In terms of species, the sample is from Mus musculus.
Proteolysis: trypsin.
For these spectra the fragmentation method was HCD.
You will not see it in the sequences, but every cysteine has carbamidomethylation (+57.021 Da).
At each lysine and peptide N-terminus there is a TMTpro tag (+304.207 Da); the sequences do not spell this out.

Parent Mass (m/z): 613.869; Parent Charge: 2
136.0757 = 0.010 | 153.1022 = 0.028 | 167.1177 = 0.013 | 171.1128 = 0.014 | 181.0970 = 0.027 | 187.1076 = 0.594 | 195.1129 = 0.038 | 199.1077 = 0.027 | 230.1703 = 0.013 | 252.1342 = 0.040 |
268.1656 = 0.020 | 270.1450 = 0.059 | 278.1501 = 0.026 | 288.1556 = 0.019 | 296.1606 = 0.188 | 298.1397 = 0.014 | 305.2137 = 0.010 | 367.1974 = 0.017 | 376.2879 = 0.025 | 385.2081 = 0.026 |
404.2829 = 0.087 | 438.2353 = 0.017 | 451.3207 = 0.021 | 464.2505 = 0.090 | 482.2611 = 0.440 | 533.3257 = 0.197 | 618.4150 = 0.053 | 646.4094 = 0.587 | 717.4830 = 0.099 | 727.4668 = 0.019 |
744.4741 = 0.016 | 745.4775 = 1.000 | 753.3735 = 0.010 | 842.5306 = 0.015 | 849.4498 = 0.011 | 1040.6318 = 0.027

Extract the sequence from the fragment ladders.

Charge 2+ and m/z 613.869 put the neutral mass of the precursor at 1225.723 Da.

For the y series, read from the C-terminus and start from water plus a proton (19.018):
y2 187.1076: +168.0898 = a mass that would fit A + P
y3 288.1556: +101.0480 = T
y4 385.2081: +97.0525 = P
y5 482.2611: +97.0530 = P
Gap from the last y ion to MH+: 744.47 = an unassigned stretch

Starting from a proton (1.007), the b series reads from the N-terminus:
b1 404.2829: +403.2756 = V with the terminal +304.21
b2 533.3257: +129.0428 = E
b3 646.4094: +113.0837 = L/I
b4 745.4775: +99.0681 = V
b5 842.5306: +97.0531 = P
b7 1040.6318: +198.1012 = a mass that would fit P + T
Remaining mass between the last b ion and MH+ - H2O: 168.09 = a mass that would fit A + P

So far the sequence reads VELVPPT<168.0898>, with masses in place of the unread parts. Each L may be isoleucine.

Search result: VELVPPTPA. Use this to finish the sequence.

168.0898 Da is PA, whose residues add up to 168.090.
Calculated mass 1225.724 Da; observed 1225.723 Da.

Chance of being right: 99%
Identified fragments:
ion	m/z
PP-CO internal	167.12
PT-CO internal	171.11
PT-H2O internal	181.10
y2	187.11
PP internal	195.11
PT internal	199.11
y3-H2O	270.15
PPT-H2O internal	278.15
y3	288.16
PPT internal	296.16
cleaved tag	305.21
y4-H2O	367.20
a1	376.29
y4	385.21
b1	404.28
y5-H2O	464.25
y5	482.26
b2	533.33
a3	618.42
b3	646.41
a4	717.48
b4-H2O	727.47
b4	745.48
b5	842.53
b7	1040.63